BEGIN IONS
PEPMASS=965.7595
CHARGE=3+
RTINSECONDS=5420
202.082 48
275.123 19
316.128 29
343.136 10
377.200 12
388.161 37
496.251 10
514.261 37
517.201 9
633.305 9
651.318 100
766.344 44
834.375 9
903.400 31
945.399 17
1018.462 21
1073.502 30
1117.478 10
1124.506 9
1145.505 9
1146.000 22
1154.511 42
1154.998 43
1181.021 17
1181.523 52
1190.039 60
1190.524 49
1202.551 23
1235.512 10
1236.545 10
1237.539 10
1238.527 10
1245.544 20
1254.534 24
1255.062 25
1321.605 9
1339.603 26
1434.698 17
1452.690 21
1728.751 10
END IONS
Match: SNWEAGNTFTC(+45.99)SVLHEGLHN(+0.98)HHTEK (0.98)
Mods: methylthio (MMTS) blocking on C11 and deamidation on N20
Matched intensity: 79%
Bonds covered: 14 of 24
Neutral mass: 2894.257 Da
Residues whose order the peaks leave open: S1-N2, G6-T8, F9-V13, G17-L18, T23-K25
Fragment ions: 377.200 y3; 514.261 y4; 651.318 y5; 766.344 y6; 903.400 y7; 1073.502 y9; 1202.551 y10; 1339.603 y11; 1452.690 y12; 1018.462 y17^2; 1154.511 y20^2; 1190.039 y21^2; 1254.534 y22^2; 202.082 b2; 388.161 b3; 517.201 b4; 496.251 y4-H2O; 633.305 y5-H2O; 1321.605 y11-H2O; 1434.698 y12-H2O; 1117.478 y19-NH3^2; 1145.505 y20-H2O^2; 1146.000 y20-NH3^2; 1181.021 y21-H2O^2; 1181.523 y21-NH3^2; 1245.544 y22-H2O^2; 275.123 internal-HH; 316.128 internal-WE

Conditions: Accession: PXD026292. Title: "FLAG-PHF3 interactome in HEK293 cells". The sample under study is from Homo sapiens. Sample details: strain: HEK293T; material: cells (anti-FLAG immunoprecipitate); time: 48 h after transfection; extract: glycine eluate, trypsin digest. Proteolysis: trypsin. Measured on Q Exactive (HCD).